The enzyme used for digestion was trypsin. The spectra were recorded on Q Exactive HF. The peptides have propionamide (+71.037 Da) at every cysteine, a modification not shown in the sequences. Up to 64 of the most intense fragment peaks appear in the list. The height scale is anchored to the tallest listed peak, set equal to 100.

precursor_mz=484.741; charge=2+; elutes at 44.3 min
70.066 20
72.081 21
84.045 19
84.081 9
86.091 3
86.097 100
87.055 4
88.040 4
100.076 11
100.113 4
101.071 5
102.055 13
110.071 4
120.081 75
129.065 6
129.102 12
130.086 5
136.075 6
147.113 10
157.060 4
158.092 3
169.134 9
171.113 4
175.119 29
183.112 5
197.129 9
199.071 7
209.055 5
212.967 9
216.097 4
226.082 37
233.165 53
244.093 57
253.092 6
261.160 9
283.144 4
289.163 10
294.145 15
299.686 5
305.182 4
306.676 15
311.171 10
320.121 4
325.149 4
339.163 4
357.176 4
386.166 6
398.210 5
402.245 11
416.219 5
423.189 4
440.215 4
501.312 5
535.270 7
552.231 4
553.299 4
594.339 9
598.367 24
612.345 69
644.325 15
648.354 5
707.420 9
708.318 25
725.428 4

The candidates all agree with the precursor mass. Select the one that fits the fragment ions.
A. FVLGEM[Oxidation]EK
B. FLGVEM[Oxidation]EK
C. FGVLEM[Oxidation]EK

Choice B (FLGVEM[Oxidation]EK).

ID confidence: 95%
Fragment annotation: immonium V (72.081), immonium E-18 (84.045), immonium K-17 (84.081), immonium L/I (86.097), immonium E (102.055), immonium F (120.081), y1-18 (129.102), y1-17 (130.086), y1 (147.113), a2 (233.165), b2 (261.160), y3 (423.189), y4 (552.231), y6-64 (644.325), y6 (708.318)